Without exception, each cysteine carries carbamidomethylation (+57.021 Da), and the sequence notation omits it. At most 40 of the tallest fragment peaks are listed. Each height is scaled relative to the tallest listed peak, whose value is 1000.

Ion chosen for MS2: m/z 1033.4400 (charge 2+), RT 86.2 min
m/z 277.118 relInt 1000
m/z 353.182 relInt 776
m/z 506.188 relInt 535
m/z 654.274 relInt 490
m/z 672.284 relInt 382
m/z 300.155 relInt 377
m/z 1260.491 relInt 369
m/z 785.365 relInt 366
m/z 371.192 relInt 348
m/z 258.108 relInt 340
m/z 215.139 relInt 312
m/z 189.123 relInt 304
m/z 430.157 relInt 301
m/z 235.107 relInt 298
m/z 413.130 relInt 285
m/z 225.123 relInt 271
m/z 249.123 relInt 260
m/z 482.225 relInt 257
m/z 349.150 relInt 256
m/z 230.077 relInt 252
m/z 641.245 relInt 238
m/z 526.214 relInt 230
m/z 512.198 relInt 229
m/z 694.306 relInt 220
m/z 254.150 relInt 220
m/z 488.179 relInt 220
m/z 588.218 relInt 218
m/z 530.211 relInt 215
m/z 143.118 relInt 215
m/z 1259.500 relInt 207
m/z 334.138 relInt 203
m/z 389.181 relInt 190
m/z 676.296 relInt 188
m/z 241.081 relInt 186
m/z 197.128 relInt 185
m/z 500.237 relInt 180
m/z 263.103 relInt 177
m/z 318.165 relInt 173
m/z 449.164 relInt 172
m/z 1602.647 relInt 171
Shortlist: {"EIQEGDLDEDDLGGDFEGI": 0.90}
PTMs: none
Molecular formula: C86H128N20O39
Monoisotopic mass: 2064.8648 Da
Backbone bonds with an ion: 8 of 18
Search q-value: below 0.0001
Species: Sordaria macrospora
Order taken from the database: E1-Q3, G5-D6, D8-D11, G13-F16, G18-I19
Ions assigned:
189.123	y2
318.165	y3
694.306	y7
371.192	b3
500.237	b4
672.284	b6
785.365	b7
1259.500	b11
300.155	y3-H2O
676.296	y7-H2O
225.123	b2-H2O
353.182	b3-H2O
482.225	b4-H2O
654.274	b6-H2O
215.139	a2
230.077	internal GGD
235.107	internal DF-CO
249.123	internal FE-CO
258.108	internal QE
263.103	internal DF
277.118	internal FE
334.138	internal FEG
430.157	internal QEGD
449.164	internal GDFE

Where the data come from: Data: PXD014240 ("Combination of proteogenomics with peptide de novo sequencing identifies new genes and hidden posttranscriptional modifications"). The sample originates from Sordaria macrospora. The sample: strain: R19027 (wild type); genotype: wild type; genome: PRJNA391581; material: mycelium; time: 7 days; medium: BMM liquid medium; method: trypsin digestion, pH 8. Peptides were generated by digestion with trypsin.